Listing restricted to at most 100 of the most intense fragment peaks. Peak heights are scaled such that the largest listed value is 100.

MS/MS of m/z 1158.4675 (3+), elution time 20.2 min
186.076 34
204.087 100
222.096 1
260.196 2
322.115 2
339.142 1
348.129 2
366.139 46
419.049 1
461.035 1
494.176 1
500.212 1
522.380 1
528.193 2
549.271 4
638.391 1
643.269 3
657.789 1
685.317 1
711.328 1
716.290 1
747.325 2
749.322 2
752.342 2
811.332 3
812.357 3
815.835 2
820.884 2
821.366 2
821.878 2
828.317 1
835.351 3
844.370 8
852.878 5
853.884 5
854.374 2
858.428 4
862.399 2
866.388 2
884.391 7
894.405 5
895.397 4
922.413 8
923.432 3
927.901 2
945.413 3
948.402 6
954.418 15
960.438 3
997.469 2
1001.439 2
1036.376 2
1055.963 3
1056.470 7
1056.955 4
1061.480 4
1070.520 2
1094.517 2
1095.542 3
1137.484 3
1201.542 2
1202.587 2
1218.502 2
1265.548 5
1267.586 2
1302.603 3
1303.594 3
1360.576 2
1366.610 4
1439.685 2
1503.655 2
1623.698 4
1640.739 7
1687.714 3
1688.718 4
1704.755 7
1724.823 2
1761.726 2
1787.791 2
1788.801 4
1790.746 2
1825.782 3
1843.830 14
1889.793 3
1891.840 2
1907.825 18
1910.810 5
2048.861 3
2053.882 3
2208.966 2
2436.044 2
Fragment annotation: [(260.196, "y_2 +IK"), (549.271, "y_4 +C[+57.0215]E"), (811.332, "y_6 +M[+15.9949]D"), (948.402, "y_7 +H"), (1061.480, "y_8 +L"), (1265.548, "y_10 +GF"), (1366.610, "y_11 +T"), (1503.655, "y_12 +H"), (752.342, "y_12^2"), (339.142, "b_3 +SNH"), (894.405, "b_8"), (884.391, "y_7-CH4SO"), (322.115, "b_3-NH3"), (186.076, "ox HexNAc-H2O"), (204.087, "ox HexNAc"), (366.139, "ox HexHexNAc"), (528.193, "ox Hex2HexNAc"), (812.357, "Y4^3"), (852.878, "Y0^2"), (954.418, "Y1^2"), (1055.963, "Y2^2"), (1704.755, "Y0"), (1907.825, "Y1"), (2053.882, "Y1+Fuc"), (1056.470, "Y2^2 iso1")]
Best hit: SN[+1768.6395]HTGFLHM[+15.9949]DC[+57.0215]EIK (prob. 0.90)
PTMs: an N-glycan of composition HexNAc4Hex5Fuc1 on N2, oxidation on M9 and carbamidomethylation on C11
Formula: C139H221N25O73S2
Precursor error: +0.5 ppm
Bonds covered: 8 of 13
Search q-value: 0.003
Protein match: Inactive rhomboid protein 2 (RHBDF2, Q6PJF5)
Neutral mass: 3472.381 Da

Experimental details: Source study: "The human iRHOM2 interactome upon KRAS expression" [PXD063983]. Species sampled: Homo sapiens. Experimental condition: material: cells (anti-HA immunoprecipitate); genotype: HA-iRhom2 wild type; treatment: KRAS G12V expression; medium: DMEM high glucose with 10% FBS; extract: anti-HA pull-down, on-bead tryptic digest. Enzyme: trypsin. Precursors were fragmented using HCD; instrument: Q Exactive.